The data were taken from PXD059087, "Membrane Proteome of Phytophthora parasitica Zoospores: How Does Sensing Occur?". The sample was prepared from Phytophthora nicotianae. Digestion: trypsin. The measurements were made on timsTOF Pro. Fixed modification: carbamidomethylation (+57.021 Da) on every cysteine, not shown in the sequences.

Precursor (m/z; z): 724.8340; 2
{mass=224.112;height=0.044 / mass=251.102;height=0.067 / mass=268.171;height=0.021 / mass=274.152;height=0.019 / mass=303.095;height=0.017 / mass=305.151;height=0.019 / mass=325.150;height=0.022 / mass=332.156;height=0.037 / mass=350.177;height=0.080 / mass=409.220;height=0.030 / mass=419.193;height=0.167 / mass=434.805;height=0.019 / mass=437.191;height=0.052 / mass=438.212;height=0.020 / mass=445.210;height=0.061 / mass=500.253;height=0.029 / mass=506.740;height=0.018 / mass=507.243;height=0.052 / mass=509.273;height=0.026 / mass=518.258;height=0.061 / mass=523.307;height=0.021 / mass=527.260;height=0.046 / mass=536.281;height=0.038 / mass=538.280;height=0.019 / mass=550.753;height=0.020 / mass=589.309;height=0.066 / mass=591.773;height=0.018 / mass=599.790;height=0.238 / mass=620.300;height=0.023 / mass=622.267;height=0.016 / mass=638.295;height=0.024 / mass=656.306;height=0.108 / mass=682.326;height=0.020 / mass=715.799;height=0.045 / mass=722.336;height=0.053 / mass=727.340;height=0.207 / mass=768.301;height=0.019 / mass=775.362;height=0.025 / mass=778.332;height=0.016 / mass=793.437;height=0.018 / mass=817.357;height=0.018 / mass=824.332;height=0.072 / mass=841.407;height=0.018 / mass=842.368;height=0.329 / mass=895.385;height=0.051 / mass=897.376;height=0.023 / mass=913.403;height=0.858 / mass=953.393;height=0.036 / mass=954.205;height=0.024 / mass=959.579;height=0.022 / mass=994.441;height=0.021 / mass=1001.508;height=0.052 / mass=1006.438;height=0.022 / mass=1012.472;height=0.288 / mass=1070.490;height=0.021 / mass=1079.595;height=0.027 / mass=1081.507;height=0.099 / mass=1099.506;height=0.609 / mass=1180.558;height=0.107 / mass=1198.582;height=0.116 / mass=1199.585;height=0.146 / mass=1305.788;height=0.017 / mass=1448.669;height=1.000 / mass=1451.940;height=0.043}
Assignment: SYVSVADAENEHK
P(correct): 0.99
Mods: none | Elemental formula: C61H93N17O24 | Share of listed intensity explained: 80% | Backbone bonds with an ion: 8 of 12 | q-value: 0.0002 | Observed mass: 1447.653 Da | Termini: one end was not made by the enzyme | Order not shown by the fragments: S1-Y2, N10-K13
Annotation: 527.260 y4, 656.306 y5, 727.340 y6, 842.368 y7, 913.403 y8, 1012.472 y9, 506.740 y9^2, 1099.506 y10, 1198.582 y11, 599.790 y11^2, 251.102 b2, 350.177 b3, 536.281 b5, 722.336 b7, 638.295 y5-H2O, 895.385 y8-H2O, 1081.507 y10-H2O, 1180.558 y11-H2O, 419.193 b4-H2O, 518.258 b5-H2O, 775.362 b8-H2O, 1448.669 prec, 1199.585 y11+i